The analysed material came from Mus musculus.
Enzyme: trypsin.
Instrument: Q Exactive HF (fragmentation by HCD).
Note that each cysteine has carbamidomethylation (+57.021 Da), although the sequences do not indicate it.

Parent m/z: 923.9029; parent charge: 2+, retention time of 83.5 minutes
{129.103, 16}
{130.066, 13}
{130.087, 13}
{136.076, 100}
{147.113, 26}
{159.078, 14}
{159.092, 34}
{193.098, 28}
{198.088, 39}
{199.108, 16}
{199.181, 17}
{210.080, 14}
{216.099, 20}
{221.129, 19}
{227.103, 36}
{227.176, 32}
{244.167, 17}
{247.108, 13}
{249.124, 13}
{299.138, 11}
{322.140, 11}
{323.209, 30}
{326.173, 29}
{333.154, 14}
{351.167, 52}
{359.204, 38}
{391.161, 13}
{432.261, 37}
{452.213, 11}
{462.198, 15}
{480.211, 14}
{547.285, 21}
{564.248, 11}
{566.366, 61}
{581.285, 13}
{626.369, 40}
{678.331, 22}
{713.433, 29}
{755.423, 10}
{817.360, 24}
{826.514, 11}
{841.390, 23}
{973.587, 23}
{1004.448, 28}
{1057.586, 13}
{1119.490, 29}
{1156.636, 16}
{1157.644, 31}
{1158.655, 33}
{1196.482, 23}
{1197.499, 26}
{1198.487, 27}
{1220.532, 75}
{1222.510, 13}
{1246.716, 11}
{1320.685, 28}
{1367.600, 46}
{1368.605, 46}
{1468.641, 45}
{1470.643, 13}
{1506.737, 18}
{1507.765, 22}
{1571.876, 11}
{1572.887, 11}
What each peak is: y1 (147.113); y3 (432.261); y4 (547.285); y5 (678.331); y6 (841.390); y7 (1004.448); y8 (1119.490); y9 (1220.532); y10 (1367.600); y11 (1468.641); b2 (159.078); b3 (216.099); b5 (480.211); y1-18 (129.103); y1-17 (130.087); b3-18 (198.088); b5-18 (462.198); a5 (452.213); int. GYT (322.140); imm. Y (136.076); imm. W (159.092); y10 isotope (1368.605)
Top candidate: ASGYTFTDYYMN(deam)WVK
Match probability: 0.99
Modified residues: deamidation on N12; Molecular formula: C87H115N17O26S; Theoretical neutral mass: 1845.7920 Da; Error: -0.4 ppm; Intensity explained: 43%; Backbone bonds with an ion: 12 of 14; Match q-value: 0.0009; Neutral mass: 1845.791 Da; Residues whose order the peaks leave open: A1-S2, W13-V14